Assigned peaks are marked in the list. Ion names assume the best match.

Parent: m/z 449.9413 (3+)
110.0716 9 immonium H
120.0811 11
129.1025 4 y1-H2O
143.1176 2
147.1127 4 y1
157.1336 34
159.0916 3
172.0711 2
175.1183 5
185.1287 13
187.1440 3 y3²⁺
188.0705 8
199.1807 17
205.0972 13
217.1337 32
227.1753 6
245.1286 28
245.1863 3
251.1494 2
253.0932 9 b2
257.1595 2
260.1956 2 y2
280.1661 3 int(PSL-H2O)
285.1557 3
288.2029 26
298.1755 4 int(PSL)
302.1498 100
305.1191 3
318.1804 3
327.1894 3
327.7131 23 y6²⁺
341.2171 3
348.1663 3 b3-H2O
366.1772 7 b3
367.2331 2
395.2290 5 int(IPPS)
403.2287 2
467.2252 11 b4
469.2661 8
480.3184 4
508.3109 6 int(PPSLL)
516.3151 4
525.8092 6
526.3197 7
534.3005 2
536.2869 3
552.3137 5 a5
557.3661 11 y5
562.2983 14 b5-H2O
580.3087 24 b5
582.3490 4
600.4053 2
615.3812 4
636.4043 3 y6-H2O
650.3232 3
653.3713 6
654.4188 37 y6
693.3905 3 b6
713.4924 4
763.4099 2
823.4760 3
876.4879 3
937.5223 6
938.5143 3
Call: HDLTLIPPSLLK at M+1 (90%)
Modified residues: none
Calculated monoisotopic mass: 1345.7969 Da
Explained intensity: 32%

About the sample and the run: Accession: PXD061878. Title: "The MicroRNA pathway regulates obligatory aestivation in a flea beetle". The sample was sourced from Psylliodes chrysocephalus. The sample: material: whole body, adult females (pool of 4). The sample was digested using trypsin. Recorded with HCD fragmentation (instrument: Q Exactive).